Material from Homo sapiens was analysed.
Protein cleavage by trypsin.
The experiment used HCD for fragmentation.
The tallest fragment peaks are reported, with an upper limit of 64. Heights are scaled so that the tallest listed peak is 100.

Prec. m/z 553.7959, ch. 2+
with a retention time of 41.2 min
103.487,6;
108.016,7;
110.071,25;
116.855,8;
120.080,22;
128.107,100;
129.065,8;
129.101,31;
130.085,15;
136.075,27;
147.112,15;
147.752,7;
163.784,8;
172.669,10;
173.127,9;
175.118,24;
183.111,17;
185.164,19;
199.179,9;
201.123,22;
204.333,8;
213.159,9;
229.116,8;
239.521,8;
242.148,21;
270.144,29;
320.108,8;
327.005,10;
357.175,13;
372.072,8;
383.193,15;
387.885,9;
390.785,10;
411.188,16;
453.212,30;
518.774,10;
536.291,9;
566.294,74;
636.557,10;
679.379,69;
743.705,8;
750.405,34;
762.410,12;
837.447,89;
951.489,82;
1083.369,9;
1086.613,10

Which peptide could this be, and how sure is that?
(+42.01)-LNSAIIYDR (almost certain)

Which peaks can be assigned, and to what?
* 128.11 = a(1)
* 136.08 = imm. Y
* 175.12 = y(1)
* 242.15 = a(2)
* 270.14 = b(2)
* 357.18 = b(3)
* 411.19 = b(4)-NH3
* 453.21 = y(3)
* 566.29 = y(4)
* 679.38 = y(5)
* 750.41 = y(6)
* 837.45 = y(7)
* 951.49 = y(8)

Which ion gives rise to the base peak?
m/z 128.107 corresponds to a(1), i.e. the first residue (L), charge 1+, minus CO.

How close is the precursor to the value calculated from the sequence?
Expected m/z 553.7957; deviation +0.4 ppm.

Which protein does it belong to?
Ribonucleoside-diphosphate reductase large subunit (RRM1, P23921), residues 131 to 139.

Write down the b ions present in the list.
b2 and b3.